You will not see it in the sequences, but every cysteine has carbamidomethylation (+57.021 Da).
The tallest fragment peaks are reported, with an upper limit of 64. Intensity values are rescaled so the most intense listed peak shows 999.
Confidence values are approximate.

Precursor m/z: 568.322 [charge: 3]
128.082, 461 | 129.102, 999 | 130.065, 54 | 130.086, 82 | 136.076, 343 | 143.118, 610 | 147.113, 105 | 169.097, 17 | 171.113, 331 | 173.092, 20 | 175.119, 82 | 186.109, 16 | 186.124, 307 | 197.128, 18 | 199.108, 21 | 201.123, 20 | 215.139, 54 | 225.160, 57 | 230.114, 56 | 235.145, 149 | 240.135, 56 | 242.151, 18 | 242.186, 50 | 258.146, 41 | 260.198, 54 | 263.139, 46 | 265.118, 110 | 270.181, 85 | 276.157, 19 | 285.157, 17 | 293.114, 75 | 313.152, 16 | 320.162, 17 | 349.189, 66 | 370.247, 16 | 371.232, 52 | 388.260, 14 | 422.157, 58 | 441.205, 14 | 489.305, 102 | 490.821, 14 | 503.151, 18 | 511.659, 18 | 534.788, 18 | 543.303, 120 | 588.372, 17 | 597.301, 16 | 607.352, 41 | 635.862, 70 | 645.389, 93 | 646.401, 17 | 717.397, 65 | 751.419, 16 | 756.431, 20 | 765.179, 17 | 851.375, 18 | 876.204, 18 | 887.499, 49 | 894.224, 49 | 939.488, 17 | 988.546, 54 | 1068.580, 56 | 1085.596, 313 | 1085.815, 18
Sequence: GIVYGKPTNQGVTQLK
Certainty: 99%
Mods: none
Share of listed intensity explained: 78%
Cleavages seen: 13 of 15
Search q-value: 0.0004
Measured neutral mass: 1701.944 Da
Peak identities:
147.113 y_1
260.198 y_2
388.260 y_3
489.305 y_4
588.372 y_5
645.389 y_6
887.499 y_8
988.546 y_9
1085.596 y_10
543.303 y_10^2
607.352 y_11^2
635.862 y_12^2
717.397 y_13^2
171.113 b_2
270.181 b_3
129.102 y_1-18
130.086 y_1-17
370.247 y_3-18
371.232 y_3-17
756.431 y_7-17
1068.580 y_10-17
534.788 y_10-17^2
143.118 a_2
242.186 a_3
186.124 internal GK
199.108 internal PT
201.123 internal VT
230.114 internal TQ
235.145 internal VY-28
240.135 internal GVT-18
242.151 internal QL
258.146 internal GVT
263.139 internal VY
285.157 internal QGV
313.152 internal PTN
320.162 internal VYG
349.189 internal YGK
597.301 internal PTNQGV
136.076 Y immonium

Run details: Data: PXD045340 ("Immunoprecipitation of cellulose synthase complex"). The sample is from Arabidopsis thaliana. The sample: material: seedlings; genotype: expressing LTi6b-GFP; treatment: control bait LTi6b-GFP; time: 10 days old; extract: GFP-Trap immunoprecipitation, on-bead trypsin digest. Enzyme: trypsin. Fragmentation was carried out by HCD, with Q Exactive as the instrument.